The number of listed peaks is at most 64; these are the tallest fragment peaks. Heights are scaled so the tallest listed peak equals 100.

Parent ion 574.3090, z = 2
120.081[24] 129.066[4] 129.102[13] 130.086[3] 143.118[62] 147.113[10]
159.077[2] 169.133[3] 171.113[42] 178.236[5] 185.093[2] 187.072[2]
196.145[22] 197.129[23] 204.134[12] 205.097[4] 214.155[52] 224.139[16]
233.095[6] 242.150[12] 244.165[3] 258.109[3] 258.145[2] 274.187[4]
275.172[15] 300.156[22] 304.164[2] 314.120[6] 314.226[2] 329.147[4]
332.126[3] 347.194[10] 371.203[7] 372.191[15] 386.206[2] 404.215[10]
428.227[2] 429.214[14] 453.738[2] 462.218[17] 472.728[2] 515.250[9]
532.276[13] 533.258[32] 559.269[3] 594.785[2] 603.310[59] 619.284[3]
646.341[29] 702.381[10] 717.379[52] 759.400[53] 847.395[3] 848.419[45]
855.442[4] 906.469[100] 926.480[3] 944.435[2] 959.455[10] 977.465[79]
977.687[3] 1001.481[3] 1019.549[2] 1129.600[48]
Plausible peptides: {"QIFGVAQEAGK": "99%"}
Modified residues: none; Molecular formula: C51H82N14O16; Mass error: +0.1 ppm; Matched intensity: 57%; Bond coverage: 10 of 10; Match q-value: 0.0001; Taxon: Trichoplusia ni; Neutral mass: 1146.603 Da; Order not fixed by the main ion series: none
Interpreted peaks:
y9 906.469
internal VA-CO 143.118
y6 603.310
y8 759.400
a2 214.155
internal VA 171.113
imm. F 120.081
b2-H2O 224.139
b3-NH3 372.191
y3 275.172
b4-NH3 429.214
y5 532.276
y1-H2O 129.102
y2 204.134
b2 242.150
y4 404.215
y7 702.381
y1 147.113
y5-NH3 515.250
b3-H2O 371.203
internal AG 129.066
b8-H2O 855.442
internal AQE 329.147
internal FG 205.097
y1-NH3 130.086
internal QE 258.109
b9-H2O 926.480
y9^2 453.738
y4-H2O 386.206
internal FGV 304.164
b4-H2O 428.227
y10 1019.549
y3-NH3 258.145

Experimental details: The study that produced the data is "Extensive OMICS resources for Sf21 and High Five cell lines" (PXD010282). Species in the dataset: Spodoptera frugiperda and Trichoplusia ni. Protein digestion was performed with trypsin. Fragment peaks have been charge-reduced to 1+ wherever their charge could be determined.